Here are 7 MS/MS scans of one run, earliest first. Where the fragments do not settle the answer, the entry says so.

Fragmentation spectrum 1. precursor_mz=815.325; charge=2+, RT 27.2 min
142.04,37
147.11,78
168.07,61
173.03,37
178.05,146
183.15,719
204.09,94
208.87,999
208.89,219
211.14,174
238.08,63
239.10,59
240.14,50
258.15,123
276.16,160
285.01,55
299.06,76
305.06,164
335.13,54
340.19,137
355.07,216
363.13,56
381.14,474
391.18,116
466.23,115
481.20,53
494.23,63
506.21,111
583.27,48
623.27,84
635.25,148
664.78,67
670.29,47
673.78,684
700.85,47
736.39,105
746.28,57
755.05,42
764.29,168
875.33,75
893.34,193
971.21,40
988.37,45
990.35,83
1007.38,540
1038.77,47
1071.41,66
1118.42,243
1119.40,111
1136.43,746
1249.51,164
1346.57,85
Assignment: D[Dehydrated]GEPIENEEEDDEK (60%); else DGE[Dehydrated]PIENEEEDDEK (25%)
Taxon: Mus musculus
Fragment annotation under the best match:
147.11 y1
183.15 int(PI-CO)
211.14 int(PI)
258.15 y2-H2O
276.16 y2
340.19 int(EPI)
363.13 b4-H2O
381.14 b4
391.18 y3
466.23 a5
494.23 b5
506.21 y4
583.27 int(PIENE)
623.27 b6
635.25 y5
664.78 y11-H2O²⁺
673.78 y11²⁺
746.28 y6-H2O
764.29 y6
875.33 y7-H2O
893.34 y7
990.35 y8-NH3
1007.38 y8
1118.42 y9-H2O
1119.40 y9-NH3
1136.43 y9
1249.51 y10
1346.57 y11

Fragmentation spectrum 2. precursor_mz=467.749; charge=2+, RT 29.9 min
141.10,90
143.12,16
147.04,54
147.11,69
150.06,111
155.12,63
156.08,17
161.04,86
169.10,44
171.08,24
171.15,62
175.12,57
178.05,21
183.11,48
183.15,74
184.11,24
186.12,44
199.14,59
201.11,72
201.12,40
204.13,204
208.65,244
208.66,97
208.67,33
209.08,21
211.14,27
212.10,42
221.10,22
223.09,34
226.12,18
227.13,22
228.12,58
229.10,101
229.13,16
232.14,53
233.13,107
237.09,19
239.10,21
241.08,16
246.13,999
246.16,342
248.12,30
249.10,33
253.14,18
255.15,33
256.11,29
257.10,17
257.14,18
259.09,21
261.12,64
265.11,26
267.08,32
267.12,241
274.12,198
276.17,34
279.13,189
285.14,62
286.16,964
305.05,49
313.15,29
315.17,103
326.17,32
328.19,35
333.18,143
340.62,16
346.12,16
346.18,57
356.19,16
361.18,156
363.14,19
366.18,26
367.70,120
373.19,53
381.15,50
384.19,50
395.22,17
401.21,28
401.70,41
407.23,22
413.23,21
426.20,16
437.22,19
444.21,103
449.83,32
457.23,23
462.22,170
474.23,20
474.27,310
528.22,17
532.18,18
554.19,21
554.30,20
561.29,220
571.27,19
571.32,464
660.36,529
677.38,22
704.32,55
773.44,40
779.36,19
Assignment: C[Carbamidomethyl]IVDLTGR with an M+1 precursor (95%)
Matched intensity: 25% | Cleavages seen: 5 of 7 | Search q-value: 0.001 | Taxon: Mus musculus | Residues whose order the peaks leave open: D4-T6
Fragment annotation:
175.12 y1
232.14 y2
246.13 a2
256.11 b2-H2O
274.12 b2
328.19 int(IVD)
373.19 b3
561.29 y5
660.36 y6
773.44 y7

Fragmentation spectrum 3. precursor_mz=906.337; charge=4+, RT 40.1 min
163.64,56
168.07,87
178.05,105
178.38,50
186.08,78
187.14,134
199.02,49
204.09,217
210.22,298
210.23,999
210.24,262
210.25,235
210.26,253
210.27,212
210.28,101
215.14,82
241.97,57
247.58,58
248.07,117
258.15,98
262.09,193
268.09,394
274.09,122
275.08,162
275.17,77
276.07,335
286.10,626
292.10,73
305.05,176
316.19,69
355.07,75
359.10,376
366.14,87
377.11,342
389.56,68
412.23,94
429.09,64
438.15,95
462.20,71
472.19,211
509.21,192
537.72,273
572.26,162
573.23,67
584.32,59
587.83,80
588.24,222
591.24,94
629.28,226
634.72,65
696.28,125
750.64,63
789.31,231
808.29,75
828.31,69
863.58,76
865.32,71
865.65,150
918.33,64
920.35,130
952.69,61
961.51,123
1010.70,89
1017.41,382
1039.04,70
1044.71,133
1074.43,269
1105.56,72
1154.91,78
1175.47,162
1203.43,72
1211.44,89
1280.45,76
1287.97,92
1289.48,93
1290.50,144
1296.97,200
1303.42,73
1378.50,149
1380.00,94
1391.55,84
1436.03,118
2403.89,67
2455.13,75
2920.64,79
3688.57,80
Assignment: DC[Carbamidomethyl]TLTC[Carbamidomethyl]NYGNGGC[Carbamidomethyl]QHSC[Carbamidomethyl]EDTDTGPMC[Carbamidomethyl]GC[Carbamidomethyl]HQK with an M+2 precursor (98%)
Matched intensity: 46% | Cleavages seen: 17 of 30 | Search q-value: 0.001 | Taxon: Mus musculus | Residues whose order the peaks leave open: D1-C2, L4-T5, C6-N7, G9-N10, G11-D19, Q30-K31
Fragment annotation:
187.14 int(TL-CO)
215.14 int(TL)
248.07 a2
258.15 y2-NH3
262.09 int(C[Carbamidomethyl]T)
275.08 int(C[Carbamidomethyl]N)
275.17 y2
276.07 b2
316.19 int(TLT)
359.10 b3-H2O
377.11 b3
412.23 y3
438.15 int(C[Carbamidomethyl]NY)
472.19 b4-H2O
509.21 y8²⁺
537.72 y9²⁺
572.26 y4
573.23 b5-H2O
588.24 y10²⁺
591.24 b5
629.28 y5
696.28 y12²⁺
789.31 y6
865.32 b7
920.35 y7
1010.70 y26³⁺
1017.41 y8
1074.43 y9
1175.47 y10
1211.44 y21²⁺
1287.97 y23-H2O²⁺
1290.50 y11
1296.97 y23²⁺
1378.50 y24²⁺
1391.55 y12
2403.89 y21-H2O

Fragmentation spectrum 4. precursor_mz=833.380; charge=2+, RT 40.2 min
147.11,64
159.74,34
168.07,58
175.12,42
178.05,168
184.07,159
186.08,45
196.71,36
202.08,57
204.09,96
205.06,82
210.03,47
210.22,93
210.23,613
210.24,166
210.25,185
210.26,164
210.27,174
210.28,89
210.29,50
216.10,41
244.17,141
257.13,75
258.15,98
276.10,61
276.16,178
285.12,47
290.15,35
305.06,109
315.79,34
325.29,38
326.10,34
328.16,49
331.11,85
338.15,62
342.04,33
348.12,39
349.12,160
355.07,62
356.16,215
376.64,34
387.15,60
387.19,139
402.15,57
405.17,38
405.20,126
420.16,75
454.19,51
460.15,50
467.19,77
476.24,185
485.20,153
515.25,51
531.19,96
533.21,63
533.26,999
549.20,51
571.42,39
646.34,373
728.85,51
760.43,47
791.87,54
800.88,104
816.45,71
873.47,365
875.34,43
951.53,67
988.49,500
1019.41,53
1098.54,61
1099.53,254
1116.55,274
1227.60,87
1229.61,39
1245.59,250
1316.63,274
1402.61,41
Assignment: GSGM[Oxidation]AEQDGGLIGAEEK with an M+1 precursor (99%)
Matched intensity: 62% | Cleavages seen: 13 of 16 | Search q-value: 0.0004 | Residues whose order the peaks leave open: G1-G3, G10-L11
Fragment annotation:
147.11 y1
184.07 b3-H2O
202.08 b3
205.06 int(GM[Oxidation])
258.15 y2-H2O
276.10 int(GM[Oxidation]A)
276.16 y2
285.12 b4-CH4SO
331.11 b4-H2O
348.12 int(M[Oxidation]AE)
349.12 b4
356.16 b5-CH4SO
387.15 int(GAEE)
387.19 y3-H2O
402.15 b5-H2O
405.20 y3
420.16 b5
476.24 y4
485.20 b6-CH4SO
515.25 y5-H2O
531.19 b6-H2O
533.26 y5
549.20 b6
646.34 y6
800.88 p-CH4SO²⁺
816.45 y8
873.47 y9
988.49 y10
1019.41 b11
1098.54 y11-H2O
1099.53 y11-NH3
1116.55 y11
1245.59 y12
1316.63 y13

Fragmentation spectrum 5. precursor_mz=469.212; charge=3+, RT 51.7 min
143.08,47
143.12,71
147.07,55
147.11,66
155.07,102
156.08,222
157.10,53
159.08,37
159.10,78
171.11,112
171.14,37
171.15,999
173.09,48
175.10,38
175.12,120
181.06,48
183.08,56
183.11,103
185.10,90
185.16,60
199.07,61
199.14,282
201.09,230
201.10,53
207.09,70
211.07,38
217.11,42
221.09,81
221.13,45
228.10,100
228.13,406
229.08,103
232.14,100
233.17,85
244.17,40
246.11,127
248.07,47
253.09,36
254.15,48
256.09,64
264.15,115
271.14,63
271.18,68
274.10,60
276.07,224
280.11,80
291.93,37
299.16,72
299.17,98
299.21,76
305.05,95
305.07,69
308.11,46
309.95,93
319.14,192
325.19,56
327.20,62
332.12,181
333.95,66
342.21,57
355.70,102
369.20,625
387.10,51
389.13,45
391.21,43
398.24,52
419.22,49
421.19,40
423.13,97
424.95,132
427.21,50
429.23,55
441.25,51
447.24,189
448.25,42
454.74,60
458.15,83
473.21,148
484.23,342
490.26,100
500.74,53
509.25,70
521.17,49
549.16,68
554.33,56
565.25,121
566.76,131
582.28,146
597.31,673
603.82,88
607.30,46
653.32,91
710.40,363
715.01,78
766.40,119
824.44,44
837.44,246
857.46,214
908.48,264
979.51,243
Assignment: [Carbamidomethyl]-SEDC[Carbamidomethyl]FILDHGR (65%); else SE[Carbamidomethyl]DC[Carbamidomethyl]FILDHGR (5%); else something else (30%)
Fragment annotation under the best match:
175.12 y1
185.10 y3²⁺
232.14 y2
246.11 a2
256.09 b2-H2O
274.10 b2
299.16 y5²⁺
355.70 y6²⁺
369.20 y3
389.13 b3
421.19 y10³⁺
423.13 int(DC[Carbamidomethyl]F)
429.23 y7²⁺
484.23 y4
500.74 y8-NH3²⁺
509.25 y8²⁺
521.17 a4
549.16 b4
566.76 y9²⁺
597.31 y5
710.40 y6
857.46 y7

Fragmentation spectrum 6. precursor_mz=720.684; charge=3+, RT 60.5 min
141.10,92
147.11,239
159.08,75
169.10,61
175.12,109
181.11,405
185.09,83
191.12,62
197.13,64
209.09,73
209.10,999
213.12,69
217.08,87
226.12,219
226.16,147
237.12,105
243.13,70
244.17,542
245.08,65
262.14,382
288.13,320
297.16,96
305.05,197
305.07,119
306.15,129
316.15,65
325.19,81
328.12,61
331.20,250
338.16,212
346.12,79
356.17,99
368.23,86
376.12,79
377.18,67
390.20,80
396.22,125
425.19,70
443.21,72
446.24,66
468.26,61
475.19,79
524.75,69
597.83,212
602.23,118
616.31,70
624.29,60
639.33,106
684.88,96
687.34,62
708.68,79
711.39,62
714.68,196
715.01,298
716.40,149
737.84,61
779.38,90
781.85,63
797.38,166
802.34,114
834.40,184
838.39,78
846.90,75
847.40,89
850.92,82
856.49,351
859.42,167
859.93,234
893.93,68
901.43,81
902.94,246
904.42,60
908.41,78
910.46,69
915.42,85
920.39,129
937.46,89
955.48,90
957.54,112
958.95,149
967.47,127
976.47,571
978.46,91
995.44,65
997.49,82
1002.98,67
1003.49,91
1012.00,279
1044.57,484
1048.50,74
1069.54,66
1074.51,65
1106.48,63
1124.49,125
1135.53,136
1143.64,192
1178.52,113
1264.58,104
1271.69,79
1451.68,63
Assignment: HAFSPVASVESASGETLHSPK with a sodium ion in place of a proton (+21.982 Da); the site is not settled (90%)
Taxon: Mus musculus
Fragment annotation:
147.11 y1
159.08 int(AS)
181.11 a2
185.09 int(SP)
197.13 int(PV)
209.10 b2
217.08 int(ES)
226.12 y4-NH3²⁺
226.16 y2-H2O
244.17 y2
288.13 int(AFS-H2O)
306.15 int(AFS)
316.15 int(SVE)
331.20 y3
338.16 b3-H2O
356.17 b3
390.20 b8-H2O²⁺
425.19 b4-H2O
443.21 b4
468.26 y4
524.75 y10²⁺
639.33 b6
714.68 p-H2O³⁺
715.01 p-NH3³⁺
779.38 b8-H2O
846.90 b17²⁺
847.40 b17²⁺ iso1
850.92 y17-NH3²⁺
859.42 y17²⁺
859.93 y17²⁺ iso1
893.93 y18-H2O²⁺
902.94 y18²⁺
915.42 b18²⁺
958.95 b19²⁺
967.47 y19-H2O²⁺
976.47 y19²⁺
1002.98 y20-H2O²⁺
1003.49 y20-NH3²⁺
1012.00 y20²⁺
1048.50 y10
1135.53 y11
1264.58 y12

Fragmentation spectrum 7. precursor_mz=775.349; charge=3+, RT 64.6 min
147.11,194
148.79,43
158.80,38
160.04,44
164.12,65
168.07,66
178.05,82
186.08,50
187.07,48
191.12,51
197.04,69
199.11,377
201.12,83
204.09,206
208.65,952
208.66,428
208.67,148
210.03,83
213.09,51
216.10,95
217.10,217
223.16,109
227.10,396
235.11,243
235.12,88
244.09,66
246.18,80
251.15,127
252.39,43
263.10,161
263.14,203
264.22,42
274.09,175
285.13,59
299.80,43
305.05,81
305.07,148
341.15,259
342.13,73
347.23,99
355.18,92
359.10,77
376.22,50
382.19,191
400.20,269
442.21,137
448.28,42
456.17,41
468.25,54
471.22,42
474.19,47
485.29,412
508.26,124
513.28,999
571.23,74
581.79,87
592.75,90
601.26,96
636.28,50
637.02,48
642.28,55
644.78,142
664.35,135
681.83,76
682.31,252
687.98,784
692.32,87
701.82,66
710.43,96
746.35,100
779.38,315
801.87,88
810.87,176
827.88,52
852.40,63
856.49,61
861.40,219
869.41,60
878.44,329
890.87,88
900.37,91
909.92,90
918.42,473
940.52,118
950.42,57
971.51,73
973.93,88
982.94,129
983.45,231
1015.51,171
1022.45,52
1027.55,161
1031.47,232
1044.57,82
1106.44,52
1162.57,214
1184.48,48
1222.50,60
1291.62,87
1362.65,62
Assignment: FDPENTEEAEFHVDESTTVK (99%)
Matched intensity: 38% | Cleavages seen: 17 of 19 | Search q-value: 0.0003 | Residues whose order the peaks leave open: F1-D2, E15-S16
Fragment annotation:
147.11 y1
235.11 a2
246.18 y2
263.10 b2
341.15 int(PEN)
342.13 int(DPE)
347.23 y3
448.28 y4
456.17 int(DPEN)
474.19 int(ENTE)
508.26 y9²⁺
571.23 int(PENTE)
581.79 y10²⁺
664.35 y6
681.83 y12²⁺
687.98 y18³⁺
746.35 y13²⁺
779.38 y7
801.87 y14-H2O²⁺
810.87 y14²⁺
852.40 y15-H2O²⁺
861.40 y15²⁺
878.44 y8
918.42 y16²⁺
973.93 y17-H2O²⁺
982.94 y17²⁺
983.45 y17²⁺ iso1
1015.51 y9
1022.45 y18-H2O²⁺
1031.47 y18²⁺
1162.57 y10
1291.62 y11
1362.65 y12

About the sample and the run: Taxon: Mus musculus. Recorded for this sample: material: cerebrospinal fluid. The enzyme used for digestion was trypsin. Acquisition: HCD on Q Exactive HF.